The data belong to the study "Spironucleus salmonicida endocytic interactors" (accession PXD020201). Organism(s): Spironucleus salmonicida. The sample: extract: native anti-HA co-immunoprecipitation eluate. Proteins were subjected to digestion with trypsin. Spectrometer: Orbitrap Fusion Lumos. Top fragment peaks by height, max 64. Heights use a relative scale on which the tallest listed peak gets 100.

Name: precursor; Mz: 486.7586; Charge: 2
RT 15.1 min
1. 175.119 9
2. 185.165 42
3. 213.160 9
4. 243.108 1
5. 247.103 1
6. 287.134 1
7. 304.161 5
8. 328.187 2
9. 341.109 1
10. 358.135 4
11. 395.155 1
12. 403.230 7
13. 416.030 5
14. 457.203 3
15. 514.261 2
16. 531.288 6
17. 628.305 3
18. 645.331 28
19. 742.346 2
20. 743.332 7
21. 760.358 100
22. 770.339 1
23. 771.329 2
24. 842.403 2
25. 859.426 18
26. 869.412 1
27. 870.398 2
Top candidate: LVDNQVER
Estimated confidence: 99%
Also possible: none
Theoretical neutral mass: 971.5036 Da
Error: -1.0 ppm
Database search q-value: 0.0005
From protein: 26S proteasome regulatory subunit (SS50377_13768, V6LZD4)
Location: 953-960
Organism: Spironucleus salmonicida
Observed mass: 971.503 Da
Residues whose order the peaks leave open: none
Labelled peaks: 175.119 y1, 185.165 a2, 213.160 b2, 243.108 int NQ, 287.134 y2-NH3, 304.161 y2, 328.187 b3, 358.135 int DNQ, 403.230 y3, 457.203 int VDNQ, 514.261 y4-NH3, 531.288 y4, 628.305 y5-NH3, 645.331 y5, 742.346 y6-H2O, 743.332 y6-NH3, 760.358 y6, 842.403 y7-NH3, 859.426 y7